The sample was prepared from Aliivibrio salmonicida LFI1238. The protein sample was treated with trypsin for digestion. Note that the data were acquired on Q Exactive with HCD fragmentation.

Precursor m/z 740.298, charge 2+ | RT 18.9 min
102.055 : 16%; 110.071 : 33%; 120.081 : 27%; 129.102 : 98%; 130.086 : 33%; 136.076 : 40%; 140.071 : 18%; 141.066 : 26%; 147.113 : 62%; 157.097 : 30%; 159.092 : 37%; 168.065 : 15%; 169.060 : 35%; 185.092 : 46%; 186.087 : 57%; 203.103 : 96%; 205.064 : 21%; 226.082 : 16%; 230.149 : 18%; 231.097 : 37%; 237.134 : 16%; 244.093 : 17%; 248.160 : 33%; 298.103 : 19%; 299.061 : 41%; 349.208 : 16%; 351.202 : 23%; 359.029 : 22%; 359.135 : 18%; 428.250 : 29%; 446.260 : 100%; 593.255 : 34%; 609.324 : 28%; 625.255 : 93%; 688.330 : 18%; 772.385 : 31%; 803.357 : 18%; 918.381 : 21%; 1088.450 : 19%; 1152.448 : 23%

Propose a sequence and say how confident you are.
TEPSM(ox)DDSSYGFK (0.99)

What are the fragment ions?
* 102.055 = immonium E
* 120.081 = immonium F
* 129.102 = y1-H2O+
* 130.086 = y1-NH3+
* 136.076 = immonium Y
* 147.113 = y1+
* 203.103 = a2+
* 231.097 = b2+
* 351.202 = y3+
* 593.255 = y11-CH4SO++
* 625.255 = y11++
* 688.330 = y6+
* 803.357 = y7+
* 918.381 = y8+
* 1088.450 = y10-CH4SO+
* 1152.448 = y10+
Probably co-isolated: ANENNYYYPTTK/2 at m/z 739.33, with b2+ 186.087, y2+ 248.160, y3+ 349.208, y4+ 446.260, y5+ 609.324, y6+ 772.385